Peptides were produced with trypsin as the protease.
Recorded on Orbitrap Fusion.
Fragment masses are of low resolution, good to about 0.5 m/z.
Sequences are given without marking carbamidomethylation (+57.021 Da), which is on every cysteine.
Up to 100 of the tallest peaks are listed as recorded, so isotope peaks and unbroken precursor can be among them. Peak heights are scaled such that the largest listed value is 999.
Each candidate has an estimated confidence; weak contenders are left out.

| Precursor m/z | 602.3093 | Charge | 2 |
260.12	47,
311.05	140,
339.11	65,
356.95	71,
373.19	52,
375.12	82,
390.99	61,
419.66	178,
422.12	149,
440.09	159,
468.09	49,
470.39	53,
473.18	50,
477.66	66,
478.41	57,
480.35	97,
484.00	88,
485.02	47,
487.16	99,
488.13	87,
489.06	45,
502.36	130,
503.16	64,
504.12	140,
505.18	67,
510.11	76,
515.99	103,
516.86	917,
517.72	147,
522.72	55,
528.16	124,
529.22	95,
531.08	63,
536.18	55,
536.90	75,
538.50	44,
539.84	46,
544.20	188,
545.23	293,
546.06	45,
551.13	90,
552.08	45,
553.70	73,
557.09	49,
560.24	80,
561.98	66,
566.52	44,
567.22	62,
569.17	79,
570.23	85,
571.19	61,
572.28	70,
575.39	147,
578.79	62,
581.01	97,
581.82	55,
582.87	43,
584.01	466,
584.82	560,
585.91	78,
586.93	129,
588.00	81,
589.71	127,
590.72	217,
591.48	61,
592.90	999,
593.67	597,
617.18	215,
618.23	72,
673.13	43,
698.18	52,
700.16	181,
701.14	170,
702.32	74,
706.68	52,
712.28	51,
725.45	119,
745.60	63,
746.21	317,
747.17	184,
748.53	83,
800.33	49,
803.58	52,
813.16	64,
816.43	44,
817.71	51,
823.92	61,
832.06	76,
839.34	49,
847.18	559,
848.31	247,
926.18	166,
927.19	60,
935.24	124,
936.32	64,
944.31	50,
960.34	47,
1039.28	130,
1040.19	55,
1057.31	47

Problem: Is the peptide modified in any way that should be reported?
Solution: The answer is no.

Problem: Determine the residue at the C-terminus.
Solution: Lysine, symbol K.

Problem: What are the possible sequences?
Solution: EGGLTEEDIIK 99%

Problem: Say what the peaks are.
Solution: 260.12 [y(2)], 339.11 [b(4)-H2O], 356.95 [b(4)], 373.19 [y(3)], 440.09 [b(5)-H2O], 569.17 [b(6)-H2O], 586.93 [b(6)], 592.90 [p-H2O(2+)], 617.18 [y(5)], 618.23 [y(5) iso1], 698.18 [b(7)-H2O], 746.21 [y(6)], 747.17 [y(6) iso1], 813.16 [b(8)-H2O], 847.18 [y(7)], 848.31 [y(7) iso1], 926.18 [b(9)-H2O], 927.19 [b(9)-H2O iso1], 944.31 [b(9)], 960.34 [y(8)], 1039.28 [b(10)-H2O], 1040.19 [b(10)-H2O iso1]

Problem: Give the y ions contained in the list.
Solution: y2, y3, y5, y6, y7 and y8.

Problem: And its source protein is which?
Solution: 4-coumarate--CoA ligase (KP509_25G005600, A0A8T2RMJ8), residues 522 to 532.

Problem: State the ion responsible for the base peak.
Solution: Peak at m/z 592.90, assigned p-H2O(2+): the whole peptide after loss of water.